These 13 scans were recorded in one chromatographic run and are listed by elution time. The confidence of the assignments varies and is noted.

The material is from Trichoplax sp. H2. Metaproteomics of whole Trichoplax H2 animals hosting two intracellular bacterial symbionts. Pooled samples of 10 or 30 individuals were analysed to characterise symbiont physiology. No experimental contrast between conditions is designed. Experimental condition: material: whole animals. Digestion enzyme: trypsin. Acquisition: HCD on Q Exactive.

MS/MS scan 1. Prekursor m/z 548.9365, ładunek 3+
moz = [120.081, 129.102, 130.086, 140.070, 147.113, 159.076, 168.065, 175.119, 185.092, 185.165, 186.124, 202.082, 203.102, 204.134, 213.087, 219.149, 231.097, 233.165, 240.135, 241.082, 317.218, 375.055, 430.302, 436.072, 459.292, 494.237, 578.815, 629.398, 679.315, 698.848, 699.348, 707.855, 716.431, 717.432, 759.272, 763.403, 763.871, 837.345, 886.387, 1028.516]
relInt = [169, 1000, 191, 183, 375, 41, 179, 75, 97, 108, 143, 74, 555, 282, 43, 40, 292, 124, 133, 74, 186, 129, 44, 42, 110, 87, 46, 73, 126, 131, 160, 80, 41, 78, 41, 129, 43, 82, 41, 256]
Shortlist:
* SNM[Oxidation]GHSEPASGLAAVAK with an M+2 precursor 90%
Fragment ions:
y1: 147.113
y3: 317.218
y5: 459.292
y7: 629.398
y8: 716.431
b2: 202.082
b7: 759.272
y1-H2O: 129.102
y1-NH3: 130.086
y8 M+1: 717.432

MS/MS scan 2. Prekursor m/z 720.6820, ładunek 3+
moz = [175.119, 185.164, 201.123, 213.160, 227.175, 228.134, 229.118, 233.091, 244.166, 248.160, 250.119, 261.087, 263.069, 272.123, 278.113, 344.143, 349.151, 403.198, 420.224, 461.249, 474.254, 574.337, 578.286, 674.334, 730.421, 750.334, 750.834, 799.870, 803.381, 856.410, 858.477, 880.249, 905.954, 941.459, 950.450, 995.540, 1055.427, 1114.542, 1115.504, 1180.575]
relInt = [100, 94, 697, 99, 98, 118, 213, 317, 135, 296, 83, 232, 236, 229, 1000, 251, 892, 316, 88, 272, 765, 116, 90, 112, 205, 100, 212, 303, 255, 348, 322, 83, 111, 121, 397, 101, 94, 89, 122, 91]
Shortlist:
* YNAVIVNDDC[Carbamidomethyl]HGAGVIGATGR with an M+1 precursor 99%
Fragment ions:
y1: 175.119
y5: 461.249
y6: 574.337
y8: 730.421
y10: 858.477
y11: 995.540
y12++: 578.286
y15++: 750.334
y16++: 799.870
y17++: 856.410
y18++: 905.954
y19++: 941.459
b2: 278.113
b3: 349.151
b2-NH3: 261.087
a2: 250.119
int VI-CO: 185.164
int VI: 213.160
int AGV: 228.134
y15++ M+1: 750.834

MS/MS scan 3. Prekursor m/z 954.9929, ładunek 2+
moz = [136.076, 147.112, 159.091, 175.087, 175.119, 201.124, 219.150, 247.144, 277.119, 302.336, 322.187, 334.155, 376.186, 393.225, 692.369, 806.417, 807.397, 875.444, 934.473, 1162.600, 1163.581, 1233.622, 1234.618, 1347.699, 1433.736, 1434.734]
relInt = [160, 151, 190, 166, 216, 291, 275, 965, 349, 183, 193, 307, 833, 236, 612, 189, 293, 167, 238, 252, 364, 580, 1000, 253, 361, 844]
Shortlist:
* VFEVSLADLQN[Deamidated]GEIAFR 30%
* VFEVSLADLQNGEIAFR with an M+1 precursor 25%
Fragment ions under the best match:
y1: 175.119
y2: 322.187
y3: 393.225
y6: 692.369
y7: 807.397
y10: 1163.581
y11: 1234.618
y12: 1347.699
y13: 1434.734
b2: 247.144
b3: 376.186
a2: 219.150
int SL: 201.124
int FE: 277.119

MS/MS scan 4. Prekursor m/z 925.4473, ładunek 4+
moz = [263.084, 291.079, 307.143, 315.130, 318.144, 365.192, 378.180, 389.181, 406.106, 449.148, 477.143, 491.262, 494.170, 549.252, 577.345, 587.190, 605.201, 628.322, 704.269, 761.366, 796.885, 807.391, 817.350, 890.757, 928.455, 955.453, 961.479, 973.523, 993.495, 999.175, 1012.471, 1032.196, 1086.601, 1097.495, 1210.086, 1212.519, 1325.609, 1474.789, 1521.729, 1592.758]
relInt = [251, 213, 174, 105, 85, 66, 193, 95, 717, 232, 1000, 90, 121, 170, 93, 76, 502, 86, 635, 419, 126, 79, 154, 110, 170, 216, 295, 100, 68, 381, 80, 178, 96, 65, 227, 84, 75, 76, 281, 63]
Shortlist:
* C[Pyro-carbamidomethyl]FDAQVIVLNHPGQINPGYAPVLDC[Carbamidomethyl]HTAHIAC[Carbamidomethyl]K 75%
Fragment ions:
y2: 307.143
y3: 378.180
y4: 491.262
y5: 628.322
y9: 1097.495
y9++: 549.252
y10: 1212.519
y11: 1325.609
y13: 1521.729
y13++: 761.366
y14: 1592.758
y14++: 796.885
y17++: 955.453
y18++: 1012.471
y22++: 1210.086
y24+++: 890.757
y25+++: 928.455
y26+++: 961.479
y27+++: 999.175
y28+++: 1032.196
b2: 291.079
b3: 406.106
b4: 477.143
b5: 605.201
b6: 704.269
b7: 817.350
b5-H2O: 587.190
a2: 263.084
a4: 449.148
int DAQ: 315.130
int PGY: 318.144
int LNH: 365.192
int PGYA: 389.181

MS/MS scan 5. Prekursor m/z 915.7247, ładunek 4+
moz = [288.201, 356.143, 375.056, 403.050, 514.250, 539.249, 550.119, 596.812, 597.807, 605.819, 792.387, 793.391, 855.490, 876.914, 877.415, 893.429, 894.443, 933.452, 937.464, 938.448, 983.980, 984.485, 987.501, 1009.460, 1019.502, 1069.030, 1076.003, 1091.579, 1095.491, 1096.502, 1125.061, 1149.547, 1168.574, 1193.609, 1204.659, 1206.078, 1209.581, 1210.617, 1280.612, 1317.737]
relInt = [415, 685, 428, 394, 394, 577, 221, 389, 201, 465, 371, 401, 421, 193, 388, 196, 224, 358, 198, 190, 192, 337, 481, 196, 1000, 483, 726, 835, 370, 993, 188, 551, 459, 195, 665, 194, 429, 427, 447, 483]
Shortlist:
* QLSKPVTTPEEIAQVATISAN[Deamidated]GDKEIGDLISSAM[Oxidation]K with an M+1 precursor 85%
Fragment ions:
y5: 539.249
y9: 937.464
y17++: 876.914
y18++: 933.452
y19++: 983.980
y20++: 1019.502
y21++: 1069.030
y23++: 1168.574
b8: 855.490
b11: 1210.617
b11++: 605.819
y20-CH4SO++: 987.501
y25-H2O++: 1280.612
b11-NH3: 1193.609
b11-H2O++: 596.812
int PEE: 356.143
y17++ M+1: 877.415
y19++ M+1: 984.485

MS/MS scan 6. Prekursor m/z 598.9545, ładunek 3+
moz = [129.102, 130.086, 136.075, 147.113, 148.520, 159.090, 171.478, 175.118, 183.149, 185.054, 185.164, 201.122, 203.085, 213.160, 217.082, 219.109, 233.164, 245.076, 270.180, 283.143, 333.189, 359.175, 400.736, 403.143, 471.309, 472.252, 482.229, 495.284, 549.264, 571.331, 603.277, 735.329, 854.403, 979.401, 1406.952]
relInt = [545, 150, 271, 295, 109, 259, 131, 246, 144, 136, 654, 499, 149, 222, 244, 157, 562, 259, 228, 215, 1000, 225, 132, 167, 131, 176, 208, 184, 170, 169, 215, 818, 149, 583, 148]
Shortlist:
* VLGVMAMIDEGETDWK with an M+1 precursor 99%
Fragment ions:
y1: 147.113
y2: 333.189
y4: 549.264
y6: 735.329
y8: 979.401
b2: 213.160
b3: 270.180
b6: 571.331
y1-H2O: 129.102
y1-NH3: 130.086
a2: 185.164
int MA: 203.085
int TD: 217.082
int DE: 245.076
int GVMA: 359.175
int GETD: 403.143
imm(W): 159.090

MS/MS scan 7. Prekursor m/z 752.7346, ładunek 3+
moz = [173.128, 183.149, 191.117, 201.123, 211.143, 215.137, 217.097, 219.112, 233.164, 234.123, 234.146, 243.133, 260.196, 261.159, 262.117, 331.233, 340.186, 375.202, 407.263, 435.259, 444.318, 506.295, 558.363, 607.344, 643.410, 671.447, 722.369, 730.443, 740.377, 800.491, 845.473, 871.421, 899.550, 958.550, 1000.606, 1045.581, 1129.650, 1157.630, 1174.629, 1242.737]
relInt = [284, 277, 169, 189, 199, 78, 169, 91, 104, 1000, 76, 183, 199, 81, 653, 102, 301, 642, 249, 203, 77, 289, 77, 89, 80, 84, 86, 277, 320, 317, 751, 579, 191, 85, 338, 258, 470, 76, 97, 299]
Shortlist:
* EPLLATDMPIESLDSAQALIK with an M+1 precursor 99%
Fragment ions:
y2: 260.196
y4: 444.318
y6: 643.410
y7: 730.443
y8: 845.473
y9: 958.550
y10: 1045.581
y11: 1174.629
b3: 340.186
b7: 740.377
b8: 871.421
b4-H2O: 435.259
b5-H2O: 506.295
b6-H2O: 607.344
b7-H2O: 722.369

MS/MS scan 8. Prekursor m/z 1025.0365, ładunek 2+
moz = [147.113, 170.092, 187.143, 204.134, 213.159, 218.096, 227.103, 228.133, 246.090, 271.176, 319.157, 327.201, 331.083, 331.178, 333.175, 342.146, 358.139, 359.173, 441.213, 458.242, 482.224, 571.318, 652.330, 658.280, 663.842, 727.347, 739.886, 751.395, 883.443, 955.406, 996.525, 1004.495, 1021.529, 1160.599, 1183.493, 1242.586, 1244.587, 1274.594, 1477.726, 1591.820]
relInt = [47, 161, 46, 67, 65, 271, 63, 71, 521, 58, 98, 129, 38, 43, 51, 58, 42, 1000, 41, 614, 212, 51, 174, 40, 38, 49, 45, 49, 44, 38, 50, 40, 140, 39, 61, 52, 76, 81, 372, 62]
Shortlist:
* NMIVLPEMVGNVVGIYN[Deamidated]GK with an M+1 precursor 55%
Fragment ions:
y1: 147.113
y2: 204.134
y3: 319.157
y4: 482.224
y6: 652.330
y7: 751.395
y10: 1021.529
y14: 1477.726
b2: 246.090
b3: 359.173
b4: 458.242
b5: 571.318
y10-NH3: 1004.495
b3-NH3: 342.146
b4-NH3: 441.213
a2: 218.096
a3: 331.178
int IV: 213.159
int PE: 227.103
int PEM: 358.139

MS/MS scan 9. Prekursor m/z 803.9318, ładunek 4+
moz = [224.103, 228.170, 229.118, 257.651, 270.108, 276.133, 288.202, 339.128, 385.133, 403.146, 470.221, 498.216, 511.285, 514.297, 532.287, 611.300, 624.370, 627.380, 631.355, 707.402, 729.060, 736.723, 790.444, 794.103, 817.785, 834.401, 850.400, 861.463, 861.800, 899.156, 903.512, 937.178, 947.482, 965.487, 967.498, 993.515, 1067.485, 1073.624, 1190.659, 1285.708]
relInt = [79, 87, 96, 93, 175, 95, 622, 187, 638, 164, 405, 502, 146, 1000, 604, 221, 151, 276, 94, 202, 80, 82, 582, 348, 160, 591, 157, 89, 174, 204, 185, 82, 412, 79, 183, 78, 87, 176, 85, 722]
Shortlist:
* ESADILMAPVKAEDVEVKPDGLLYLPEIR with an M+2 precursor 90%
Fragment ions:
y2: 288.202
y4: 514.297
y4++: 257.651
y5: 627.380
y6: 790.444
y7: 903.512
y9: 1073.624
y11: 1285.708
y12++: 707.402
y21++: 1190.659
y21+++: 794.103
y22+++: 817.785
y23+++: 861.463
y24+++: 899.156
b4: 403.146
b3-H2O: 270.108
b4-H2O: 385.133
b5-H2O: 498.216
b6-H2O: 611.300
int VK: 228.170
int DI: 229.118
y23+++ M+1: 861.800

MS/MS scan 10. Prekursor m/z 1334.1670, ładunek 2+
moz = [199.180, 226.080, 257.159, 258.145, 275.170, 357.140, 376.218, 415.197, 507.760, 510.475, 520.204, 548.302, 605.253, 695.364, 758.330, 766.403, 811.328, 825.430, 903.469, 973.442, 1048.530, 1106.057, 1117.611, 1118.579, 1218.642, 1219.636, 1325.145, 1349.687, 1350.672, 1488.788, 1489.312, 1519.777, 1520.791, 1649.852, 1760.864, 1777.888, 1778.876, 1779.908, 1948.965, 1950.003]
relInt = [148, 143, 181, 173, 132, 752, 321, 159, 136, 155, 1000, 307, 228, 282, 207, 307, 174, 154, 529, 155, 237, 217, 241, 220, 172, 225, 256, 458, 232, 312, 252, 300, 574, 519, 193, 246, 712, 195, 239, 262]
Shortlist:
* IIDDNFGIEEGLMTTIHAFTATQK with an M+2 precursor 90%
Fragment ions:
y2: 275.170
y3: 376.218
y5: 548.302
y6: 695.364
y7: 766.403
y8: 903.469
y10: 1117.611
y11: 1218.642
y12: 1349.687
y14: 1519.777
y16: 1777.888
y2-H2O: 257.159
y2-NH3: 258.145
y16-NH3: 1760.864
b7-NH3: 758.330
a2: 199.180
y11 M+1: 1219.636
y14 M+1: 1520.791
y16 M+1: 1778.876

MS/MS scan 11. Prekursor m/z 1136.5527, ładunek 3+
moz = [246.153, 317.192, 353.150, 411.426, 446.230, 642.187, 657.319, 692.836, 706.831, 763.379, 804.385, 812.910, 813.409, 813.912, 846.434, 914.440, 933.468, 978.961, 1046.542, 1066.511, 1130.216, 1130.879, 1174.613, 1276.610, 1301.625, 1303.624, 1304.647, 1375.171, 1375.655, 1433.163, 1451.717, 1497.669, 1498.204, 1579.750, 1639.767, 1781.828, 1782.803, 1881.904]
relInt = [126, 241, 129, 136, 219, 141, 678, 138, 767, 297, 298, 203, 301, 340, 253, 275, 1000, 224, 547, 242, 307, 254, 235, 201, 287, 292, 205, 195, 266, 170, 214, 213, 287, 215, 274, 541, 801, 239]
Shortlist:
* KANVEDFPTC[Carbamidomethyl]IHLVSDEFEQLSSEALEAAR with an M+2 precursor 85%
Fragment ions:
y2: 246.153
y3: 317.192
y4: 446.230
y8: 846.434
y9: 933.468
y10: 1046.542
y11: 1174.613
y12: 1303.624
y14: 1579.750
y16: 1781.828
y23++: 1301.625
y24++: 1375.171
b6: 657.319
b7: 804.385
b12++: 706.831
b13++: 763.379
b14++: 812.910
parent-NH3+++: 1130.216
b14++ M+1: 813.409
b14++ M+2: 813.912

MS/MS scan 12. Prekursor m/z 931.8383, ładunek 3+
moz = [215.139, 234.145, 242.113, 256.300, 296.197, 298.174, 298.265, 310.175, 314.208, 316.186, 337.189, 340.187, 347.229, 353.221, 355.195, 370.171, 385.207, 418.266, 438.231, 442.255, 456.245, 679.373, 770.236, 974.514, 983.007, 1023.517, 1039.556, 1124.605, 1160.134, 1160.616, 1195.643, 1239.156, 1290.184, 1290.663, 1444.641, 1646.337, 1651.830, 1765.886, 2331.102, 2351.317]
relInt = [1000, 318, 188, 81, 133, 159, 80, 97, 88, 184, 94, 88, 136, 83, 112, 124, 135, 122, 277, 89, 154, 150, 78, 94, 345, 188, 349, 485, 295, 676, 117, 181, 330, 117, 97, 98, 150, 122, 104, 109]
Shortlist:
* TLTSAAGIISLLEEEDTQLKNFALSK with an M+1 precursor 90%
Fragment ions:
y2: 234.145
y3: 347.229
y4: 418.266
y6: 679.373
y6++: 340.187
y14: 1651.830
y17++: 983.007
y18++: 1039.556
y20++: 1124.605
y21++: 1160.134
y22++: 1195.643
y23++: 1239.156
b2: 215.139
b3: 316.186
b3-H2O: 298.174
b4-H2O: 385.207
b5-H2O: 456.245
int IIS-H2O: 296.197
int IIS: 314.208

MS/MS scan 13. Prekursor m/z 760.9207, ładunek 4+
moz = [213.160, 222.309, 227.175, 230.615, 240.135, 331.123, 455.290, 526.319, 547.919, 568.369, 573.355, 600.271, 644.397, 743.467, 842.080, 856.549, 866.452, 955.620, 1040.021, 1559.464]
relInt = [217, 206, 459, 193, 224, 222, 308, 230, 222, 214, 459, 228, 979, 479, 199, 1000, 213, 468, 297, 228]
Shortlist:
* ILVELADLQDQEVGDGTTSVVIVAAELLK with an M+2 precursor 90%
Fragment ions:
y5: 573.355
y6: 644.397
y7: 743.467
y8: 856.549
y9: 955.620
b2: 227.175
b4: 455.290
b5: 568.369
int LV: 213.160
int GDGT: 331.123